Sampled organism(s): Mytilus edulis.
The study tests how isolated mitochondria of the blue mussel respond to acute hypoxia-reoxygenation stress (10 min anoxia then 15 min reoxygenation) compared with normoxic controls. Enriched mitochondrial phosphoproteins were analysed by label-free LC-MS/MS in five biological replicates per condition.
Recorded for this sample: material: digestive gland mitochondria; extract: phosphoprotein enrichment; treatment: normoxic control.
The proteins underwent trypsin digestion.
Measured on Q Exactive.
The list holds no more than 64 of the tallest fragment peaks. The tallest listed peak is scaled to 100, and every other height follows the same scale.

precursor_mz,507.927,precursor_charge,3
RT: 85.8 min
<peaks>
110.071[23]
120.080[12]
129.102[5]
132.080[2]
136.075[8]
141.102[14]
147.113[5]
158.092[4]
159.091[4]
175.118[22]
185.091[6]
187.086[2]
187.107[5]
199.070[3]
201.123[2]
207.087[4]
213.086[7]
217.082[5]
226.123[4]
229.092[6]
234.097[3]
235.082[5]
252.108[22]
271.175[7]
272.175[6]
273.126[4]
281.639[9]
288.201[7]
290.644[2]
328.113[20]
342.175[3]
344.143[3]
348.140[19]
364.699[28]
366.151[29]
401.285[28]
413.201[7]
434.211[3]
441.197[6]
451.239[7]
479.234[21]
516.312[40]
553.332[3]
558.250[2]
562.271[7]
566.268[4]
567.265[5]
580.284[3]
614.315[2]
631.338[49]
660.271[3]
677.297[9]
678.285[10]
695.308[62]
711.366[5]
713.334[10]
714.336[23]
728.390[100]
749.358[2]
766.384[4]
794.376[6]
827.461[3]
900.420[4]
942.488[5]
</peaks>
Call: HNNLTDVPDDILR [99%]
Calculated mass: 1520.7583 Da
Explained intensity: 82%
Bond coverage: 11 of 12
Source protein: SCRIB (MEDL_7236, A0A8S3QBG6)
Order taken from the database: H1-N2
Fragment assignments: {"728.390": "y6", "695.308": "b6", "631.338": "y5", "516.312": "y4", "366.151": "b3", "364.699": "y6²⁺", "401.285": "y3", "110.071": "H immonium", "252.108": "b2", "175.118": "y1", "479.234": "b4", "328.113": "int PDD", "348.140": "b3-H2O", "678.285": "b6-NH3", "677.297": "b6-H2O", "281.639": "b5-H2O²⁺", "271.175": "y2-NH3", "213.086": "int PD", "413.201": "int TDVP", "451.239": "a4", "288.201": "y2", "562.271": "b5-H2O", "229.092": "int NN", "441.197": "int PDDI", "185.091": "int PD-CO", "794.376": "b7", "711.366": "y6-NH3", "942.488": "y8", "217.082": "int TD", "235.082": "b2-NH3", "766.384": "a7", "158.092": "y1-NH3", "234.097": "b2-H2O", "827.461": "y7", "580.284": "b5", "342.175": "int NNL", "344.143": "int DDI", "199.070": "int TD-H2O", "290.644": "b5²⁺", "614.315": "y5-NH3"}